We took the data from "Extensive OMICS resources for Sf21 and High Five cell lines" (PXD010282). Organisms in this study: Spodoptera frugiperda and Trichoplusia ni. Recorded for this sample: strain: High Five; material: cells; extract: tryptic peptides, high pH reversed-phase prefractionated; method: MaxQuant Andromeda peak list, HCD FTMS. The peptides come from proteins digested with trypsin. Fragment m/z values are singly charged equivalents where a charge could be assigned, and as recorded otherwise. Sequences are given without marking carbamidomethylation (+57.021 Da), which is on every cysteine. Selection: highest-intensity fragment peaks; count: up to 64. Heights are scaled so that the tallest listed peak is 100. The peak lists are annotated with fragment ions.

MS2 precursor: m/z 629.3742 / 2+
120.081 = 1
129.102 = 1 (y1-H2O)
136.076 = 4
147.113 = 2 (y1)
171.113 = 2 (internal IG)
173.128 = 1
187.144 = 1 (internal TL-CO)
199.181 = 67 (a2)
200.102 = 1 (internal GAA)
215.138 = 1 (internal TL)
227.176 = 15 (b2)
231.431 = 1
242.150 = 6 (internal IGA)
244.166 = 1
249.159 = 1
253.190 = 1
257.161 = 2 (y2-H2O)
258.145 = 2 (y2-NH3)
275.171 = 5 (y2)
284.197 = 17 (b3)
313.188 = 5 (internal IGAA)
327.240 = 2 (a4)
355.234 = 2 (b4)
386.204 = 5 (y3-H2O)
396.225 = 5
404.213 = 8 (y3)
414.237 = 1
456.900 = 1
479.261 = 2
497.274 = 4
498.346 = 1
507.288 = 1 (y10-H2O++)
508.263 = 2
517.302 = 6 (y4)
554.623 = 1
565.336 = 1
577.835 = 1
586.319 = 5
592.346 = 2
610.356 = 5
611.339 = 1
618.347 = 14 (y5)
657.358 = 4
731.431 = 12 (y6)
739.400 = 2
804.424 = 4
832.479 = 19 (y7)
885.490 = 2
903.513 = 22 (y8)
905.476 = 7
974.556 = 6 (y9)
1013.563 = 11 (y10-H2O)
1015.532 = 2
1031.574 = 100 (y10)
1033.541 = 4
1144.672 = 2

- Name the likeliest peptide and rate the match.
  {"LIGAATLTIEQK": 0.99}

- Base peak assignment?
  m/z 1031.574 = y10; the last 10 residues (GAATLTIEQK), charge 1+.